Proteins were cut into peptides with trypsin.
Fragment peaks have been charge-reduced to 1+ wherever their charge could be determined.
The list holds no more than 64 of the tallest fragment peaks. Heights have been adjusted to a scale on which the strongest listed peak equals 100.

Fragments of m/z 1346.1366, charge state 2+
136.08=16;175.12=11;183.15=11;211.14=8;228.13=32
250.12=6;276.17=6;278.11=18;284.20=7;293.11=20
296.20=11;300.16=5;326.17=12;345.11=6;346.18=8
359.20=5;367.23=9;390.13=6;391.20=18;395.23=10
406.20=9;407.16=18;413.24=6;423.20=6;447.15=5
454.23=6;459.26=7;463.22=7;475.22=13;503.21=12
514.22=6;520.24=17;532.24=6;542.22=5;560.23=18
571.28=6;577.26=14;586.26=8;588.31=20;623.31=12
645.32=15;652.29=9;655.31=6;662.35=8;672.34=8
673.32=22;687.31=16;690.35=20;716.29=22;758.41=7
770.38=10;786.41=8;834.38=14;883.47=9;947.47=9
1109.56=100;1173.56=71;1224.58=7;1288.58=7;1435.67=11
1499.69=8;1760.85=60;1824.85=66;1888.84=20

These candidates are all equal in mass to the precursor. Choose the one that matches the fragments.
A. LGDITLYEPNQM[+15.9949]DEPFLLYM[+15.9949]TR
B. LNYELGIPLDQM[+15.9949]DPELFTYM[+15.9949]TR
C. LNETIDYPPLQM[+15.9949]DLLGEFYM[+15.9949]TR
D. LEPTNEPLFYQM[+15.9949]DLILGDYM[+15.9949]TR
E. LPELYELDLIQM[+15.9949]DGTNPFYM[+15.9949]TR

Chosen: B (LNYELGIPLDQM[+15.9949]DPELFTYM[+15.9949]TR).

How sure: firm, 98%
Peak assignments:
  136.08 Y immonium
  175.12 y1+
  228.13 b2+
  276.17 y2+
  284.20 int(LGI)
  300.16 int(ELG)
  326.17 int(PLD)
  359.20 y3-CH4SO+
  391.20 b3+
  406.20 int(YEL)
  407.16 int(NYE)
  413.24 int(ELGI)
  423.20 y3+
  454.23 int(PLDQ)
  463.22 int(YELG)
  503.21 b4-NH3+
  520.24 b4+
  586.26 y4+
  588.31 int(PELFT)
  623.31 y5-CH4SO+
  662.35 a6+
  672.34 b6-H2O+
  673.32 b6-NH3+
  687.31 y5+
  690.35 b6+
  716.29 int(PLDQM[+15.9949]D)
  770.38 y6-CH4SO+
  786.41 b7-NH3+
  834.38 y6+
  883.47 y7-CH4SO+
  947.47 y7+
  1109.56 y9-CH4SO+
  1173.56 y9+
  1224.58 y10-CH4SO+
  1288.58 y10+
  1499.69 y12-CH4SO+
  1824.85 y15-CH4SO+
  1888.84 y15+